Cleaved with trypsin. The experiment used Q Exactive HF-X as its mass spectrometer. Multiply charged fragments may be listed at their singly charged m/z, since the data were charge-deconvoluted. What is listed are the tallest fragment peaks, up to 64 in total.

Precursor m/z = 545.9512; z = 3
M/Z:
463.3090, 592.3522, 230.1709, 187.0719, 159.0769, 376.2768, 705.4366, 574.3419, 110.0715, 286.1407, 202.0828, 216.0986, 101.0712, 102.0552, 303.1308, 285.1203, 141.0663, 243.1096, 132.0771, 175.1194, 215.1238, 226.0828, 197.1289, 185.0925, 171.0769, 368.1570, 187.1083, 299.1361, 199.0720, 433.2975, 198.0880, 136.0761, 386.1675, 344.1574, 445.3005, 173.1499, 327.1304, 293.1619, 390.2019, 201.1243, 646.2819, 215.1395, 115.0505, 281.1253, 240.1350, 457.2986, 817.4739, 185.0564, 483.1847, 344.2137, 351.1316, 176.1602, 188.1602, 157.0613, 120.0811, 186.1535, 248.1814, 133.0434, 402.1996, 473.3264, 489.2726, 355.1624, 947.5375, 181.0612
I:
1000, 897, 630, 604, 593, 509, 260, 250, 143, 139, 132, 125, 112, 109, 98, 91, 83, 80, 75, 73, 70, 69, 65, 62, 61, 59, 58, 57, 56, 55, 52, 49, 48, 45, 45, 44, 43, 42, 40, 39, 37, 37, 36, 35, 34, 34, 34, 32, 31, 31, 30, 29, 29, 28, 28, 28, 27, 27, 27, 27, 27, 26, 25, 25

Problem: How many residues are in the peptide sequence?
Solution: Its length is 13 residues.

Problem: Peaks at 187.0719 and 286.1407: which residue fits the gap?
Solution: The gap is 99.0688, which matches valine (V), residue mass 99.0684.

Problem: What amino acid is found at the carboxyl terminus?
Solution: K = lysine.

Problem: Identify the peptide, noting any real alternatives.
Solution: DAVSNTTNQLESK[+229.1629] (confidence 99%)

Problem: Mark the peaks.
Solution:
376.2768  y(1)
463.3090  y(2)
592.3522  y(3)
705.4366  y(4)
947.5375  y(6)
187.0719  b(2)
286.1407  b(3)
445.3005  y(2)-H2O
574.3419  y(3)-H2O
344.2137  y(4)-H2O++
355.1624  b(4)-H2O
159.0769  a(2)
187.1083  int(VS)
198.0880  int(NT-H2O)
202.0828  int(SN)
216.0986  int(NT)
243.1096  int(NQ)
285.1203  int(SNT-H2O)
303.1308  int(SNT)
344.1574  int(TNQ)
402.1996  int(VSNT)
101.0712  imm(Q)
102.0552  imm(E)
230.1709  whole tag

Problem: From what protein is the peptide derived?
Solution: Kinectin (KTN1, Q86UP2), residues 431 to 443.

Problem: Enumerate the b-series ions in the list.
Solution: b2 and b3.

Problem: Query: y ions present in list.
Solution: y1, y2, y3, y4 and y6.

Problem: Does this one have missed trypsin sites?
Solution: The peptide contains none.